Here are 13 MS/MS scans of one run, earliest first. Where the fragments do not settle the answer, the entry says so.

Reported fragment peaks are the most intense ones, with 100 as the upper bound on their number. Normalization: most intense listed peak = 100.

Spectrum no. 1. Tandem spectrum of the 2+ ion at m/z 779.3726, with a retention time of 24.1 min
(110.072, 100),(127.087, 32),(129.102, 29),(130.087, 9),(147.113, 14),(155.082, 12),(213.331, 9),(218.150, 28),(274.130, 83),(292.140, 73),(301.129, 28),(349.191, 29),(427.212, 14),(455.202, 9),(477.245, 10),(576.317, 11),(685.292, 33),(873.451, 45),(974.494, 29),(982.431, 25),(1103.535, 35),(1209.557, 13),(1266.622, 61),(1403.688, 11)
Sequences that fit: {"GPHYETPAEVQMAK": "almost certain, 99%"}
Modifications: none
Formula: C68H104N18O22S
Error: +0.8 ppm
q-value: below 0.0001
Residues the ladder does not order: G1-P2, P7-E9
Annotated peaks: immonium H 110.072 | a_2+ 127.087 | y_1-H2O+ 129.102 | y_1-NH3+ 130.087 | y_1+ 147.113 | b_2+ 155.082 | y_2+ 218.150 | b_3-H2O+ 274.130 | b_3+ 292.140 | internal-HY 301.129 | y_3+ 349.191 | a_4+ 427.212 | b_4+ 455.202 | y_4+ 477.245 | y_5+ 576.317 | b_6+ 685.292 | y_8+ 873.451 | y_9+ 974.494 | b_9+ 982.431 | y_10+ 1103.535 | b_11+ 1209.557 | y_11+ 1266.622 | y_12+ 1403.688

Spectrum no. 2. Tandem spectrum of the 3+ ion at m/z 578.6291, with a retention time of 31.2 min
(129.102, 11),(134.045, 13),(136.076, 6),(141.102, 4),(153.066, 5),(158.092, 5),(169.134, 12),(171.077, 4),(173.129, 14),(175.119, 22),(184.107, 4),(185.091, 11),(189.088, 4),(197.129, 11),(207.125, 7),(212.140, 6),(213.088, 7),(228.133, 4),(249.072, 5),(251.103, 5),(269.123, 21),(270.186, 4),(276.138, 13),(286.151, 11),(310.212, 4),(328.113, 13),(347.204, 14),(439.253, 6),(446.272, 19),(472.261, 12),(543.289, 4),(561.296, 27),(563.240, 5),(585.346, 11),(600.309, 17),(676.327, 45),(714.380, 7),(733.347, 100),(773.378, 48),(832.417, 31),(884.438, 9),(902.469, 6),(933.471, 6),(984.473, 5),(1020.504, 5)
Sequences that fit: {"M(+15.99)KPVIESTVGIRGTDD": "almost certain, 99%"}
Modifications: oxidation on M1
Formula: C72H124N20O27S
Error: -0.6 ppm
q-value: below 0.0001
Residues the ladder does not order: M1-K2, P3-V4, R12-T14
Annotated peaks: y_1+ 134.045 | internal-PV-CO 169.134 | internal-ST-H2O 171.077 | internal-ST 189.088 | internal-PV 197.129 | b_2-CH4SO+ 212.140 | y_2+ 249.072 | b_2+ 276.138 | internal-PVI 310.212 | internal-PVIE 439.253 | b_4+ 472.261 | y_5+ 563.240 | b_5+ 585.346 | y_6+ 676.327 | b_6+ 714.380 | y_7+ 733.347 | y_8+ 832.417 | b_8+ 902.469 | y_9+ 933.471 | y_10+ 1020.504

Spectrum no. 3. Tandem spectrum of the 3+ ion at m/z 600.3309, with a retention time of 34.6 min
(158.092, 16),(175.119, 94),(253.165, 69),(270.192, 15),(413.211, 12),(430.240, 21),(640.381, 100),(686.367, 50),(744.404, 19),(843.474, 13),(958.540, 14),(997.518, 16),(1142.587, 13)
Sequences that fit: {"LRGEMVVSMRPIPASR": "highly likely, 90%"}
Modifications: none
Formula: C76H135N25O21S2
Error: +0.2 ppm
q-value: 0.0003
Residues the ladder does not order: L1-R2, G3-V6, V7-R10, P11-I12, P13-S15
Annotated peaks: y_1-NH3+ 158.092 | y_1+ 175.119 | b_2-NH3+ 253.165 | b_2+ 270.192 | y_4-NH3+ 413.211 | y_4+ 430.240 | y_6+ 640.381 | b_6+ 686.367 | y_9-NH3+ 997.518 | b_10-NH3+ 1142.587

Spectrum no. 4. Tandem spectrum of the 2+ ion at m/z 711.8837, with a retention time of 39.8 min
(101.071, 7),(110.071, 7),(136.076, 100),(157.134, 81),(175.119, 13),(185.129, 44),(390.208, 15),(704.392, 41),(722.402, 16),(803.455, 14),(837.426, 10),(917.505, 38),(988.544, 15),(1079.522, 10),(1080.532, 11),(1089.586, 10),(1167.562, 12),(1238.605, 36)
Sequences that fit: {"LGYTANVSAQSIAK": "highly likely, 90%"}
Modifications: none
Formula: C62H103N17O21
Error: +1.0 ppm
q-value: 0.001
Residues the ladder does not order: L1-Y3, S8-K14
Annotated peaks: immonium Q 101.071 | immonium Y 136.076 | internal-IA-CO 157.134 | internal-IA 185.129 | y_7+ 704.392 | y_8+ 803.455 | y_9+ 917.505 | y_10+ 988.544 | y_11+ 1089.586

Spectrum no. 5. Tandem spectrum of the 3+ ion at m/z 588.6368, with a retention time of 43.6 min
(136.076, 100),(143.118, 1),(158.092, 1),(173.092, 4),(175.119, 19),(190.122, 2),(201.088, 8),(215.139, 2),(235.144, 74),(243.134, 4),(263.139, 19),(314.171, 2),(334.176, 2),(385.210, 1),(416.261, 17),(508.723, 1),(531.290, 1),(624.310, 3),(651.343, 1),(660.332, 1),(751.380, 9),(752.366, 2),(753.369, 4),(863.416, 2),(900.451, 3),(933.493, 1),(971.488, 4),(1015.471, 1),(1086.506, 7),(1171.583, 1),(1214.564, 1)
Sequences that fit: {"YVAELAEATREDGAIR": "highly likely, 90%"}
Modifications: none
Formula: C75H122N22O27
Error: +2.0 ppm
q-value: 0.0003
Residues the ladder does not order: Y1-V2, L5-R10, G13-I15
Annotated peaks: immonium Y 136.076 | y_1-NH3+ 158.092 | internal-AT 173.092 | y_1+ 175.119 | internal-AE 201.088 | internal-EL-CO 215.139 | a_2+ 235.144 | internal-EL 243.134 | b_2+ 263.139 | internal-AEL 314.171 | b_3+ 334.176 | internal-AELA 385.210 | y_4+ 416.261 | y_5+ 531.290 | y_12++ 651.343 | y_6+ 660.332 | y_14++ 751.380 | y_8-NH3+ 900.451 | y_9-NH3+ 971.488 | y_11-NH3+ 1171.583

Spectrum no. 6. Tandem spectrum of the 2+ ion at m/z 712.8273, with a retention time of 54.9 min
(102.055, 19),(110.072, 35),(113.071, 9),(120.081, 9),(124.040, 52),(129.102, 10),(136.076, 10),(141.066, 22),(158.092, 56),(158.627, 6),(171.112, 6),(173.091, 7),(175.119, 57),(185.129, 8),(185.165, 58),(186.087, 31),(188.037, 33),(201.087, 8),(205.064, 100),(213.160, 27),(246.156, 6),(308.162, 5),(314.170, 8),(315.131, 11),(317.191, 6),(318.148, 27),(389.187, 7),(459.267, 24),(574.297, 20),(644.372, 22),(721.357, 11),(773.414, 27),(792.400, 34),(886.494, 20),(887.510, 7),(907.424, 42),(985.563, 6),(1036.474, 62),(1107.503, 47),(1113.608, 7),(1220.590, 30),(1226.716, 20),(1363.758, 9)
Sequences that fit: {"GM(+15.99)LAEDAFDAAAAR": "almost certain, 99%"}
Modifications: oxidation on M2
Formula: C59H93N17O22S
Error: -0.1 ppm
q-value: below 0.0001
Residues the ladder does not order: G1-M2
Annotated peaks: immonium E 102.055 | immonium F 120.081 | b_2-CH4SO+ 141.066 | y_1-NH3+ 158.092 | internal-AE-CO 173.091 | y_1+ 175.119 | internal-LA 185.129 | internal-AE 201.087 | b_2+ 205.064 | y_2+ 246.156 | internal-LAE 314.170 | y_3+ 317.191 | b_3+ 318.148 | b_4+ 389.187 | y_5+ 459.267 | y_6+ 574.297 | y_7+ 721.357 | y_8+ 792.400 | y_9+ 907.424 | y_10+ 1036.474 | y_11+ 1107.503 | y_12+ 1220.590
Probably co-isolated: NAEYSAHHLQVLEGLEAVR, charge 3, m/z 712.70; its peaks: b_2+ 186.087 | b_3+ 315.131 | y_6+ 644.372 | y_7+ 773.414 | y_8+ 886.494 | y_9+ 985.563 | y_11+ 1226.716

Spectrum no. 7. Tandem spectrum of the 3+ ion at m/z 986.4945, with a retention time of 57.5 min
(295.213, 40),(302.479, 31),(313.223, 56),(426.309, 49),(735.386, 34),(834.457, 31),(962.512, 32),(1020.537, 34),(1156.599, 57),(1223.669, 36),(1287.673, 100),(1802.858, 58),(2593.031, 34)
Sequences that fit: {"KAIIEEYATHPGDTGSPEVQVAM(+15.99)LTQR": "highly likely, 90%"}
Modifications: oxidation on M23
Formula: C127H205N35O44S
Error: +0.6 ppm
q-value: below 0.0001
Residues the ladder does not order: K1-I3, E5-H10, P11-S16, P17-V19, A22-R27
Annotated peaks: b_3-H2O+ 295.213 | b_3+ 313.223 | b_4+ 426.309 | y_6+ 735.386 | y_7+ 834.457 | y_8+ 962.512 | b_10+ 1156.599 | y_11+ 1287.673

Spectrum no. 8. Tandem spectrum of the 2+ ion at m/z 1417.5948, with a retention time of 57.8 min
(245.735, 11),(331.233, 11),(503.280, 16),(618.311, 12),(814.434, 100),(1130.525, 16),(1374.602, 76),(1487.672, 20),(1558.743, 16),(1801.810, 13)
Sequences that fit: {"SSGGQDDADAEDQAIDESNDPVDGDAKL": "highly likely, 90%"}
Modifications: none
Formula: C111H172N32O55
Error: +3.7 ppm
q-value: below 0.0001
Residues the ladder does not order: S1-E11, D12-Q13, D16-E17, S18-D20, P21-V22, G24-D25, A26-L28
Annotated peaks: y_3+ 331.233 | y_5+ 503.280 | y_6+ 618.311 | y_8+ 814.434 | y_11+ 1130.525 | y_13+ 1374.602 | y_14+ 1487.672 | y_15+ 1558.743 | y_17+ 1801.810

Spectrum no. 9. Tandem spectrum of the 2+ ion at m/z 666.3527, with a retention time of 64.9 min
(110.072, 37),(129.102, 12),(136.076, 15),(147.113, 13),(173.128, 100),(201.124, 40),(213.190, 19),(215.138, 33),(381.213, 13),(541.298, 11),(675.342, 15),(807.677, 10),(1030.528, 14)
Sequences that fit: {"SLTGANLWNEVK": "highly likely, 90%"}
Modifications: none
Formula: C59H94N16O19
Error: +2.1 ppm
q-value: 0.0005
Residues the ladder does not order: S1-L2, G4-L7, W8-V11
Annotated peaks: y_1-H2O+ 129.102 | y_1+ 147.113 | a_2+ 173.128 | b_2+ 201.124 | internal-LT 215.138 | y_5+ 675.342 | y_9+ 1030.528

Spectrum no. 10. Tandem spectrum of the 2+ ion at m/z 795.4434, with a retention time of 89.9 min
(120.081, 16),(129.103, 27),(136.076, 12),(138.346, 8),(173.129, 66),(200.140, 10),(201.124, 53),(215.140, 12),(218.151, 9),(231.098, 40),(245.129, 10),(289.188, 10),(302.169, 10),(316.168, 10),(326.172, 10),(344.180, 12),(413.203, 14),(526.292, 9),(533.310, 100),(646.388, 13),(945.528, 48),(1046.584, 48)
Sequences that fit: {"TVTELTGIEIPFAAK": "almost certain, 99%"}
Modifications: none
Formula: C73H120N16O23
Error: +0.6 ppm
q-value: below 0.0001
Residues the ladder does not order: T1-V2, E4-L5, G7-E9, P11-F12, A14-K15
Annotated peaks: immonium F 120.081 | y_1-H2O+ 129.103 | a_2+ 173.129 | y_2-H2O+ 200.140 | b_2+ 201.124 | internal-LT 215.140 | y_2+ 218.151 | internal-TE 231.098 | internal-PF 245.129 | y_3+ 289.188 | b_3+ 302.169 | internal-PFA 316.168 | internal-TEL-H2O 326.172 | internal-TEL 344.180 | b_4-H2O+ 413.203 | b_5-H2O+ 526.292 | y_5+ 533.310 | y_6+ 646.388 | y_9+ 945.528 | y_10+ 1046.584

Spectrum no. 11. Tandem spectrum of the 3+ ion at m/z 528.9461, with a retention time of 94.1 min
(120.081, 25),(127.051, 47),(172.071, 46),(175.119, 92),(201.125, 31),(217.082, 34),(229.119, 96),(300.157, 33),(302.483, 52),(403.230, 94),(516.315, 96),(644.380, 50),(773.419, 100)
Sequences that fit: {"GNELDLAVEQLVER": "highly likely, 90%"}
Modifications: none
Formula: C67H113N19O25
Error: +0.6 ppm
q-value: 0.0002
Residues the ladder does not order: G1-N2, E3-V8, V12-E13
Annotated peaks: b_2+ 172.071 | y_1+ 175.119 | internal-LD-CO 201.125 | internal-LD 229.119 | internal-DLA 300.157 | y_3+ 403.230 | y_4+ 516.315 | y_5+ 644.380 | y_6+ 773.419

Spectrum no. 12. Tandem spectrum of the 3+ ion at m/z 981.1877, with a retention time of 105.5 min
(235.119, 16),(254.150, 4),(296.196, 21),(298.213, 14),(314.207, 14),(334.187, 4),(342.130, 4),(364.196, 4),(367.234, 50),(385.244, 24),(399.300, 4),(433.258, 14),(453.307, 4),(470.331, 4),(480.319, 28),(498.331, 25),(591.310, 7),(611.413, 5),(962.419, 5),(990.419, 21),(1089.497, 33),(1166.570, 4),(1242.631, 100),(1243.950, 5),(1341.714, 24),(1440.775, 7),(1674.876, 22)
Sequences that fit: {"AILSLLPEDEWPHVVPPTLAGDVESTR": "highly likely, 90%"}
Modifications: none
Formula: C133H209N33O42
Error: +6.1 ppm
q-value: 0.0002
Residues the ladder does not order: A1-L3, P7-W11, P12-H13, P16-D22, V23-R27
Annotated peaks: internal-PH 235.119 | internal-VVP 296.196 | b_3+ 298.213 | internal-ILS 314.207 | internal-PHV 334.187 | internal-PED 342.130 | b_4-H2O+ 367.234 | b_4+ 385.244 | internal-PHVV 433.258 | a_5+ 470.331 | b_5-H2O+ 480.319 | b_5+ 498.331 | y_5+ 591.310 | b_6+ 611.413 | y_12+ 1242.631 | y_13+ 1341.714 | y_14+ 1440.775 | y_16+ 1674.876

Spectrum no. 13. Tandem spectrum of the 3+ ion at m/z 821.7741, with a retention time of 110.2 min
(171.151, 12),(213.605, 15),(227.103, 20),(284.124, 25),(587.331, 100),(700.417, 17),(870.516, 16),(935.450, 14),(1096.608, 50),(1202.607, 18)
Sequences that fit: {"ALAGGEDHALLATFPEGLLPPAFR": "about even, 40%", "AIAGGEDHALLATFPEGLLPPAFR": "less likely, 20%"}
Annotated peaks (top candidate): internal-PE 227.103 | internal-PEG 284.124 | y_5+ 587.331 | y_6+ 700.417 | y_8+ 870.516 | b_10+ 935.450 | y_10+ 1096.608 | b_13-H2O+ 1202.607

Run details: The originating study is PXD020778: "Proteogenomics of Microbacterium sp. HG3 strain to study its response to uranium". The sample analysed here came from Microbacterium sp. Experimental condition: strain: HG3. The enzyme used for digestion was trypsin. Recorded on Q Exactive HF.